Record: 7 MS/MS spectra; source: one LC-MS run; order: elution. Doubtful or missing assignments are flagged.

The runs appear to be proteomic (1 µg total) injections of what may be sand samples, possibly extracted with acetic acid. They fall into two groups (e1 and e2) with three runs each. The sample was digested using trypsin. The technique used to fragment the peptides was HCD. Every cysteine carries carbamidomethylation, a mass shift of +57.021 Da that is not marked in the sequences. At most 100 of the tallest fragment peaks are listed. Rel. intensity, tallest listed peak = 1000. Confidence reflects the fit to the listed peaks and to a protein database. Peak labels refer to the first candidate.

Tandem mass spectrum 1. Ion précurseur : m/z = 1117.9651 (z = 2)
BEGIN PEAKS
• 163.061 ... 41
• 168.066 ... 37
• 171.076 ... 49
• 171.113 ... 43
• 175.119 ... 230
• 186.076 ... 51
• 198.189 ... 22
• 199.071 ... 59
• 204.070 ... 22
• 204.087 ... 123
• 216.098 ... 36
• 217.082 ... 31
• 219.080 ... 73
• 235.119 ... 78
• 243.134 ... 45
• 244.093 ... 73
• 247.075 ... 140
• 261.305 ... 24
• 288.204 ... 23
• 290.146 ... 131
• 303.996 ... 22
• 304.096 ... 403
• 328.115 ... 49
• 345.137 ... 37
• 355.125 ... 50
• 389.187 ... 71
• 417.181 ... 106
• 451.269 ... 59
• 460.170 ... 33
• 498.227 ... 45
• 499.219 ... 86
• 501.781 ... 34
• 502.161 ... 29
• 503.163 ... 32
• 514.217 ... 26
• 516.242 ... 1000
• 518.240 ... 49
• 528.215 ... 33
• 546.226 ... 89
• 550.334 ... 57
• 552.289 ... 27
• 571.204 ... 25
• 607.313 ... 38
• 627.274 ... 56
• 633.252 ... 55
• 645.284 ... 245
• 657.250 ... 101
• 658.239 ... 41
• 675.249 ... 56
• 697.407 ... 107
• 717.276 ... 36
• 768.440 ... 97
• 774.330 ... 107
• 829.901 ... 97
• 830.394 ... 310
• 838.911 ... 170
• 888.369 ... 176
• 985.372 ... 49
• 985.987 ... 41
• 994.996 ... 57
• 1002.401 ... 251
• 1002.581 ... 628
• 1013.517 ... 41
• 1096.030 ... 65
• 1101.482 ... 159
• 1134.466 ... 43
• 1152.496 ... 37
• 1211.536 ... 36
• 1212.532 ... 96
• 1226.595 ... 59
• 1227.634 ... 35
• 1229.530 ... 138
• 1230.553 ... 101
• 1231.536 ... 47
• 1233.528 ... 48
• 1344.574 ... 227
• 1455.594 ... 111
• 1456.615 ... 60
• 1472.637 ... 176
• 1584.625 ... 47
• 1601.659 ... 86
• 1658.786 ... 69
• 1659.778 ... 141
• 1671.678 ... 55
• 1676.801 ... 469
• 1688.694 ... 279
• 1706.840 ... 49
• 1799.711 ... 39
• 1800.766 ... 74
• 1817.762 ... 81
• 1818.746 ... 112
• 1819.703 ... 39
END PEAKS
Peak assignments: y1 175.119, y2 290.146, y4 516.242, y5 645.284, y6 774.330, y7 888.369, y8 1002.401, y9 1101.482, y10 1229.530, y11 1344.574, y12 1472.637, y13 1601.659, y14 1688.694, y15 1817.762, b2 247.075, b3 304.096, b4 417.181, b5 546.226, b6 633.252, y4-H2O 498.227, y4-NH3 499.219, y5-H2O 627.274, y8-NH3 985.372, y10-H2O 1211.536, y10-NH3 1212.532, y12-NH3 1455.594, y13-NH3 1584.625, y14-NH3 1671.678, y15-H2O 1799.711, b5-H2O 528.215, a2 219.080, a4 389.187, internal GL 171.113, internal ES-H2O 199.071, internal QD-CO 216.098, internal ES 217.082, internal LE 243.134, internal QD 244.093, internal SEQD 460.170
Sequences that fit:
1) DMGLESEQDQVNNEEPEDR via the M+1 peak | 0.99
Chemical formula: C87H136N26O41S

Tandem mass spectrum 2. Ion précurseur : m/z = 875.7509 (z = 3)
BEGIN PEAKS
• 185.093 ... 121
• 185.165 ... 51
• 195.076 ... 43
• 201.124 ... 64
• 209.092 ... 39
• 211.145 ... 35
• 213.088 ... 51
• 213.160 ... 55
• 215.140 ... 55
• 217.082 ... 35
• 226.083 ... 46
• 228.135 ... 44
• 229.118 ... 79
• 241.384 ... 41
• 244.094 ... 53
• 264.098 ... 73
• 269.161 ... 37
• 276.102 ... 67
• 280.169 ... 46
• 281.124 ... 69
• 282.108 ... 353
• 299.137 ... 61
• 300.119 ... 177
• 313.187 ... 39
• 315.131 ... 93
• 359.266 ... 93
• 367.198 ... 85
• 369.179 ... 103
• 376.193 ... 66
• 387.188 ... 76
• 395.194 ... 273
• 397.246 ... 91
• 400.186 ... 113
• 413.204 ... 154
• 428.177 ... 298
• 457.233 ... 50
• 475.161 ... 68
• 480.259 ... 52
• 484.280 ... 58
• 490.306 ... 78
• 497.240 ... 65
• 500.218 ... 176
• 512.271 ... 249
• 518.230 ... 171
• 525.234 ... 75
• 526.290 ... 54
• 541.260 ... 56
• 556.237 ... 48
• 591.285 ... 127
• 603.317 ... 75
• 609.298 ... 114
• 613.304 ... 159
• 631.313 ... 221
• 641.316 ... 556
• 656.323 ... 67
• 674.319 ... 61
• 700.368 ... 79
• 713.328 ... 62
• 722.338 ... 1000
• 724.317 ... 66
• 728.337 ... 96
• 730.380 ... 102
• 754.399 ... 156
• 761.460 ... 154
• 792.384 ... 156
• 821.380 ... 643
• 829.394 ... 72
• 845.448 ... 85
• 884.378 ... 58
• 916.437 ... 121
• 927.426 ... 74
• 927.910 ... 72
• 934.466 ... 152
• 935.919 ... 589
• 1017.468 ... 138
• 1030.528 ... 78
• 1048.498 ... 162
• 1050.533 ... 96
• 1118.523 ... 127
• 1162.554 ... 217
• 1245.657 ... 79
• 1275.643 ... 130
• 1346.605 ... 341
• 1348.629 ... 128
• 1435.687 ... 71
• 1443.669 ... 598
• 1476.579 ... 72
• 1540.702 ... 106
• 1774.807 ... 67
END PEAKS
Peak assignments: y4 376.193, y6 591.285, y7 728.337, y8 829.394, y9 916.437, y10 1017.468, y11 1118.523, y13 1346.605, y14 1443.669, y14++ 722.338, y18++ 935.919, b2 213.088, b3 300.119, b4 413.204, b5 512.271, b6 641.316, b7 754.399, y14-H2O++ 713.328, b2-H2O 195.076, b3-H2O 282.108, b4-H2O 395.194, a2 185.093, a5 484.280, internal LV-CO 185.165, internal SL 201.124, internal IP 211.145, internal LV 213.160, internal NE-H2O 226.083, internal VE 229.118, internal NE 244.094, internal PSN-H2O 281.124, internal PSN 299.137, internal PSLV 397.246, internal PSNE 428.177, internal PMTTS 518.230, internal PSNEP 525.234, internal PSLVE 526.290
Sequences that fit:
1) DPSLVEIPSNEPPMTTSTHSQGGSR via the M+1 peak | 0.99
Chemical formula: C108H174N32O42S

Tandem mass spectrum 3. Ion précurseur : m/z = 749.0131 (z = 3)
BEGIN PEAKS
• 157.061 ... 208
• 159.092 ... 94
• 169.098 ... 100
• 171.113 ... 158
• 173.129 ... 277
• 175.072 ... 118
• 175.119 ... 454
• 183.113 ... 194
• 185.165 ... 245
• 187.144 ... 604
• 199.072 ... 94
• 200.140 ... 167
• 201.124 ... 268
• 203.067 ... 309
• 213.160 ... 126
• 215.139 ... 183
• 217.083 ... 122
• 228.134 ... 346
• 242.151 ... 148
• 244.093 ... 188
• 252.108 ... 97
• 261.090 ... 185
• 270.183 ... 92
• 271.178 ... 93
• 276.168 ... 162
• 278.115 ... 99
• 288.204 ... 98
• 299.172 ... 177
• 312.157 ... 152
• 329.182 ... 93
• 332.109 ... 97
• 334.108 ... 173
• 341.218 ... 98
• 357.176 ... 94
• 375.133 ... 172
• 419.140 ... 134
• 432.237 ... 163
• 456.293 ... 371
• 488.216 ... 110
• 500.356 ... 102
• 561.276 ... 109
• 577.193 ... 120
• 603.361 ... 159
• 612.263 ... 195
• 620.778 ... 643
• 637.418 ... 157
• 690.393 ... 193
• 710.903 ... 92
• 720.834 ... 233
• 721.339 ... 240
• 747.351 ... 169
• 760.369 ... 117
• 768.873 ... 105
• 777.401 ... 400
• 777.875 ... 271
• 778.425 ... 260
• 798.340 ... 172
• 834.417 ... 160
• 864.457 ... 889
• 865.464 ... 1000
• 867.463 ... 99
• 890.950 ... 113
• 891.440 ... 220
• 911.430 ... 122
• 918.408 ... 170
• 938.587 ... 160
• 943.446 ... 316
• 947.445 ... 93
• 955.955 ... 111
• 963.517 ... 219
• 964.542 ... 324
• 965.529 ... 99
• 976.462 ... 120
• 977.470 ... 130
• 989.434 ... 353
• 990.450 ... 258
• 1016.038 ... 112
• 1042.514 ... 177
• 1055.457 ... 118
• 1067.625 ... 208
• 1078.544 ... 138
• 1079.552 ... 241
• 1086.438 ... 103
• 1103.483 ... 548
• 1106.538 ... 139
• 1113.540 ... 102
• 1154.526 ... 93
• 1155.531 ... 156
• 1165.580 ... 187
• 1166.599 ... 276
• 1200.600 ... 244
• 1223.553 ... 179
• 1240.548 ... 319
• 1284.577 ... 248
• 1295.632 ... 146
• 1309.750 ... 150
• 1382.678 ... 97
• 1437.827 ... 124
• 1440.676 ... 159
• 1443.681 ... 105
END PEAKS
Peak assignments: y1 175.119, y3 432.237, y4 561.276, y7 918.408, y9 1103.483, y10 1240.548, y10++ 620.778, y12 1440.676, y12++ 720.834, y15++ 890.950, b2 203.067, b3 334.108, b5 577.193, y10-NH3++ 612.263, y13-NH3++ 768.873, a2 175.072, internal NII 341.218, internal ENI 357.176, internal MEN 375.133, internal MENI 488.216, imm W 159.092, y12++ isotope 721.339
Sequences that fit:
1) SDMENIISIHNANNEEAWR via the M+2 peak | 0.95
Chemical formula: C93H143N29O34S

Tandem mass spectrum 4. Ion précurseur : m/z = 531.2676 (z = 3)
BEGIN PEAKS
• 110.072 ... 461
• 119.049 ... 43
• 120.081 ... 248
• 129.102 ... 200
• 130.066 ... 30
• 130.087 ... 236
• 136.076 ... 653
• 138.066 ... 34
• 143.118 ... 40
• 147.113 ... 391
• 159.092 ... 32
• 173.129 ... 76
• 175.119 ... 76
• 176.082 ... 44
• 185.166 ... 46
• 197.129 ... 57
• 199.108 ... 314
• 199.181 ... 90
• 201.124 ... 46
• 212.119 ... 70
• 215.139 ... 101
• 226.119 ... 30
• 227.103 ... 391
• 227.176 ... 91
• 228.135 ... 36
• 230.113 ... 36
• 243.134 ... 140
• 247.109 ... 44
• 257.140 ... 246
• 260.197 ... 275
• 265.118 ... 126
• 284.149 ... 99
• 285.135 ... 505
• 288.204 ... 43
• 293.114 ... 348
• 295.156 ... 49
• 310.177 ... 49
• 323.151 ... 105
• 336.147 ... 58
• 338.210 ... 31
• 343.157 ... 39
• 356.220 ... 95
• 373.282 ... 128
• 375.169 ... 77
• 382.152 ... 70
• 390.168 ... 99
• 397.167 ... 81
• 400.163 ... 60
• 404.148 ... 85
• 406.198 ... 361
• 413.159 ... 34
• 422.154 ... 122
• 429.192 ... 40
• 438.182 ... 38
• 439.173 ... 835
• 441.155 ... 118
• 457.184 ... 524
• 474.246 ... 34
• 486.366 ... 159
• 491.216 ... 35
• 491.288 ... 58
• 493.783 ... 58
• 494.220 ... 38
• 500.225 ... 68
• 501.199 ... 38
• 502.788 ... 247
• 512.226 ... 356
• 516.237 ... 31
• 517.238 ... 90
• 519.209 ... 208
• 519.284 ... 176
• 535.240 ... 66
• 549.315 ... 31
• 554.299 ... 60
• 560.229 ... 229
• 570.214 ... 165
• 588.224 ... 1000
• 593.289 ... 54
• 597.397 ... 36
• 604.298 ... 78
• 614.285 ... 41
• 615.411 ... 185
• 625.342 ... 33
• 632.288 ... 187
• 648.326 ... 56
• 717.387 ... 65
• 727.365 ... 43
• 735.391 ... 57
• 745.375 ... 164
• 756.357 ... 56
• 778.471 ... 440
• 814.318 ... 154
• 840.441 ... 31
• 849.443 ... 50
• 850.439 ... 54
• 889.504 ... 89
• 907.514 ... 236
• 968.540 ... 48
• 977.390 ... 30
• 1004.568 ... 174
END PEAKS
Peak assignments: y1 147.113, y2 260.197, y3 373.282, y4 486.366, y5 615.411, y6 778.471, y7 907.514, y8 1004.568, y8++ 502.788, b2 285.135, b3 400.163, b4 457.184, b5 588.224, b7 814.318, b8 977.390, y1-H2O 129.102, y1-NH3 130.087, y5-H2O 597.397, y7-H2O 889.504, y8-H2O++ 493.783, b3-H2O 382.152, b4-H2O 439.173, b5-H2O 570.214, a2 257.140, a4 429.192, a5 560.229, internal PE-CO 199.108, internal LL-CO 199.181, internal EL-CO 215.139, internal PE 227.103, internal LL 227.176, internal EL 243.134, internal EY-CO 265.118, internal EY 293.114, internal ELL-H2O 338.210, internal ELL 356.220, internal PEY 390.168, internal EYE-H2O 404.148, internal YEL 406.198, internal EYE 422.154, internal PEYE 519.209, internal YELL 519.284, internal EYEL 535.240, internal PEYELL 745.375, imm H 110.072, imm F 120.081, imm Y 136.076
Sequences that fit:
1) HFN(deam)GMPEYELLIK | 0.99
Chemical formula: C74H110N16O21S

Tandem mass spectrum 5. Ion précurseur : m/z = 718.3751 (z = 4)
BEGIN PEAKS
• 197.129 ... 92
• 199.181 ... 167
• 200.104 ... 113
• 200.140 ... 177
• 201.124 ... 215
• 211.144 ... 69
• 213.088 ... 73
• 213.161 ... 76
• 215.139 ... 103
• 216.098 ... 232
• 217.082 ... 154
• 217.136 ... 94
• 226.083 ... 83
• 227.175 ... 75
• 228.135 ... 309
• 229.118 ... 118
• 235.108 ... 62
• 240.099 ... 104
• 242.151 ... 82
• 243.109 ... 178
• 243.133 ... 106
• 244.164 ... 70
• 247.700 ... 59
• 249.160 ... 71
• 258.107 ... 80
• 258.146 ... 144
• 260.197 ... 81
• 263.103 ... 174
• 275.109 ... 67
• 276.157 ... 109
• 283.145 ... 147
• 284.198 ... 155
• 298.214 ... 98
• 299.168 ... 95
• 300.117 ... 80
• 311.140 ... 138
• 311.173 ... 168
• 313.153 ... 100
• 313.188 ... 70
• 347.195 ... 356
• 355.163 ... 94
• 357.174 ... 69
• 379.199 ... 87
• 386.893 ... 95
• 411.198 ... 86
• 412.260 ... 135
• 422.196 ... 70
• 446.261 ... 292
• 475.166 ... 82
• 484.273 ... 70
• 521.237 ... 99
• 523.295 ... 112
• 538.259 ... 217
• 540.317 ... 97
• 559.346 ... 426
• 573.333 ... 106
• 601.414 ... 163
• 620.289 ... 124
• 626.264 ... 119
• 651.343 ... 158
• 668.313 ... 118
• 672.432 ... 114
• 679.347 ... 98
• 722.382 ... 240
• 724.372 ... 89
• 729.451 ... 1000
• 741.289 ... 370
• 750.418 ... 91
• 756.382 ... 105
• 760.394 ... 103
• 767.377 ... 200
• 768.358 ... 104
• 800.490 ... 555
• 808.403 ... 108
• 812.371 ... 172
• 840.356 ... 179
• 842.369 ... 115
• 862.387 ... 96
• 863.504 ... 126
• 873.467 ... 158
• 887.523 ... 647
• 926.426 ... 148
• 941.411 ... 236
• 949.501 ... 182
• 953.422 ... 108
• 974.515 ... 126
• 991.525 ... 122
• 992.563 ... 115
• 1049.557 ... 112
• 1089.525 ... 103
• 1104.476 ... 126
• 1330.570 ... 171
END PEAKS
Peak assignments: y2 276.157, y3 347.195, y4 446.261, y5 559.346, y6 672.432, y7 729.451, y8 800.490, y9 887.523, b3 298.214, b4 412.260, b6 540.317, b8 756.382, y2-H2O 258.146, b6-NH3 523.295, b17-H2O++ 926.426, internal SAG 216.098, internal AGL 242.151, internal NGA 243.109, internal GLL 284.198, internal TDEE 475.166
Sequences that fit:
1) ALLNGATDEELEQHFSNISAGLLVAEK via the M+1 peak | 0.85
2) another sequence or form | 0.15
Chemical formula: C125H201N33O44

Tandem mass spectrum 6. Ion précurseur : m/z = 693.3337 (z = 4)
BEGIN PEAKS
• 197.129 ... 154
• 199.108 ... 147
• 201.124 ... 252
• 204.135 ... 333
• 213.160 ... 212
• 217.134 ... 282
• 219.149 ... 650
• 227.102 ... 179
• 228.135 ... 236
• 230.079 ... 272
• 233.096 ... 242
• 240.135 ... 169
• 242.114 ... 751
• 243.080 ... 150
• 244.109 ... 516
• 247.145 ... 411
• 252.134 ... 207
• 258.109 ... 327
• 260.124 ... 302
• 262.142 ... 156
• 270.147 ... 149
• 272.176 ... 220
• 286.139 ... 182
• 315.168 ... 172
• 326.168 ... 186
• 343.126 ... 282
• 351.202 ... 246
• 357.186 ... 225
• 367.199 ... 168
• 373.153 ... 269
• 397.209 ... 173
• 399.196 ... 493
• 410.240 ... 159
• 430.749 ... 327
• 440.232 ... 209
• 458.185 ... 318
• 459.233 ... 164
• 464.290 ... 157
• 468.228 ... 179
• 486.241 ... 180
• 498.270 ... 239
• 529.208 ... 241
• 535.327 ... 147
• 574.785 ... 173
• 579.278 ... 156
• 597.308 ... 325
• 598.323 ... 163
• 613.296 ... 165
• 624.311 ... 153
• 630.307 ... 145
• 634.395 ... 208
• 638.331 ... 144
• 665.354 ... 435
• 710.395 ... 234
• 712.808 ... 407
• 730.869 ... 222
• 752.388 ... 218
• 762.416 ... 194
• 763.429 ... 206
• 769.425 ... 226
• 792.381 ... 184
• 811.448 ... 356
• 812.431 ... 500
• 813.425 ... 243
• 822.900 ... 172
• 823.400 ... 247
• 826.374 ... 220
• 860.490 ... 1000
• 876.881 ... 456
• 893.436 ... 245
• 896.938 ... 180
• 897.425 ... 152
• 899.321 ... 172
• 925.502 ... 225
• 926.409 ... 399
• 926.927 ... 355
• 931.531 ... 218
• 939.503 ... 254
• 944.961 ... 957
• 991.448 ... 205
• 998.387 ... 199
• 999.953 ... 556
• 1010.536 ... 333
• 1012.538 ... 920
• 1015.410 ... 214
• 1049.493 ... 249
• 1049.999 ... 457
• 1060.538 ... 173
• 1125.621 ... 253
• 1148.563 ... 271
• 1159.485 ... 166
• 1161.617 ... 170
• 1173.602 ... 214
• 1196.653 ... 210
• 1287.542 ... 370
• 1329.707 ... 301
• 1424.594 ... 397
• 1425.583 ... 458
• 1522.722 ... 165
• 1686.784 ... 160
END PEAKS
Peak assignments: y2 262.142, y3 399.196, y4 498.270, y5 613.296, y11 1287.542, y12 1424.594, y12++ 712.808, y14++ 826.374, y15++ 876.881, y16++ 926.409, y17++ 999.953, y18++ 1049.493, y17-NH3++ 991.448, y18++ isotope 1049.999
Sequences that fit:
1) SVEGWIVFVTNIHEEATEDDVHDK via the M+1 peak | 0.90
Chemical formula: C122H181N31O43

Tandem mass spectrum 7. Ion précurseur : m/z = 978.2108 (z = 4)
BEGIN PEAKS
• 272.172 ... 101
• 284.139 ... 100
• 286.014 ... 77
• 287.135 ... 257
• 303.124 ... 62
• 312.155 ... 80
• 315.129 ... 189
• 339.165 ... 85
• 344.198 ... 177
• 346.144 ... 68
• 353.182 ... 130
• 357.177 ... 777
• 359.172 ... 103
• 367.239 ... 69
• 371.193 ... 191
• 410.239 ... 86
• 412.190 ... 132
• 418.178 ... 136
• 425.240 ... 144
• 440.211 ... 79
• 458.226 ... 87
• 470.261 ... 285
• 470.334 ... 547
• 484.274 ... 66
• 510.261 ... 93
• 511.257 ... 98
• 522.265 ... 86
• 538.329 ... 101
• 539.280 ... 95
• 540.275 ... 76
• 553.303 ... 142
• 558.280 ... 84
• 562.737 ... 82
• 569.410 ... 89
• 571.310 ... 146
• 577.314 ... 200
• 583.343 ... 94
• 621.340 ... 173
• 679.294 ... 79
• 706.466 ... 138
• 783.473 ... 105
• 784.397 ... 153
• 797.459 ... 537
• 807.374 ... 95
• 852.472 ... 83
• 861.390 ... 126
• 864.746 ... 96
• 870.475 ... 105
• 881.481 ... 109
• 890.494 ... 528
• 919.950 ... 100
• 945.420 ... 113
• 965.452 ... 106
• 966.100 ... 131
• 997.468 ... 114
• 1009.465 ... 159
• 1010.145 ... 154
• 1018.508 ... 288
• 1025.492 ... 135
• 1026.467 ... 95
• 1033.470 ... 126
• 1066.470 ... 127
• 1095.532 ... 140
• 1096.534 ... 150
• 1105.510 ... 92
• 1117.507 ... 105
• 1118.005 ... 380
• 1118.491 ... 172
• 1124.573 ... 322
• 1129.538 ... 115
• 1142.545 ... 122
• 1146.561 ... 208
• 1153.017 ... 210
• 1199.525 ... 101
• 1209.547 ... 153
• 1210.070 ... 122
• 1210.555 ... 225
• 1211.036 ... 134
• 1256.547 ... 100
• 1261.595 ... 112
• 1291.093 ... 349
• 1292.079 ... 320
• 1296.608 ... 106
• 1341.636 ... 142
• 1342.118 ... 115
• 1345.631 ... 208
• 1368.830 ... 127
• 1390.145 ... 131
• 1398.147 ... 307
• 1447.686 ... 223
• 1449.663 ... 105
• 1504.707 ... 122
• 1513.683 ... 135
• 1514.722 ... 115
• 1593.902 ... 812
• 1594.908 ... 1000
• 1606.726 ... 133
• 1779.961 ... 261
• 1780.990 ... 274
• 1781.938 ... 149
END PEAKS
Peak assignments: y2 272.172, y4 522.265, y5 621.340, y6 784.397, y8 1018.508, y9 1146.561, y10 1261.595, y12 1504.707, y15++ 945.420, y18++ 1117.507, y19++ 1153.017, y20++ 1209.547, y21++ 1291.093, y23++ 1398.147, y24++ 1447.686, y24+++ 965.452, b4 357.177, y9-NH3 1129.538, b4-H2O 339.165, b10-H2O 997.468, b11-H2O 1096.534, internal TNA 287.135, internal ADQ 315.129, internal MVD 346.144, internal TNAM 418.178, internal DQLT 458.226, y18++ isotope 1118.005
Sequences that fit:
1) GLADQLTNAMVDVYLASQEHFTQDDQPHYVYSPR via the M+1 peak | 0.55
2) GLADQLTN(deam)AMVDVYLASQEHFTQDDQPHYVYSPR | 0.30
3) GLADQ(deam)LTNAMVDVYLASQEHFTQDDQPHYVYSPR | 0.05
The extra dalton could be deamidation or an isotope peak.